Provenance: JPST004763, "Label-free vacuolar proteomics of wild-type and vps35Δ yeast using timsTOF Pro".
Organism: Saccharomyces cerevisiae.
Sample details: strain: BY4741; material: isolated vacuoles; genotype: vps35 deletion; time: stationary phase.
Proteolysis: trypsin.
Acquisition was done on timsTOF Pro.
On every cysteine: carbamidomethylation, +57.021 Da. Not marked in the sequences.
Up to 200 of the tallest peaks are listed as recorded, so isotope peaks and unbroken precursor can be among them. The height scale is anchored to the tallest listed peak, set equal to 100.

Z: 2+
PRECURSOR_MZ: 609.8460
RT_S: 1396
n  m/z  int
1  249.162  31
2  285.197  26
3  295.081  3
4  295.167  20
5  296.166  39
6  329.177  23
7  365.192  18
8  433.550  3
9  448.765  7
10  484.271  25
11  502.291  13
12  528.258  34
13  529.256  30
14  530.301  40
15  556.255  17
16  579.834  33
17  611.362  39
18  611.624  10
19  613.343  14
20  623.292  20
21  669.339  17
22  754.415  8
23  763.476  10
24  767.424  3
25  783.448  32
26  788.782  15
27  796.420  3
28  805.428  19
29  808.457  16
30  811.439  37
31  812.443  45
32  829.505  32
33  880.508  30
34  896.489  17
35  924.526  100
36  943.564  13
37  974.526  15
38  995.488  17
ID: IGILHNYLYL - 0.60
Measured neutral mass: 1217.677 Da
Labelled peaks:
y2: 295.167
a7: 783.448
b7: 811.439
b8: 924.526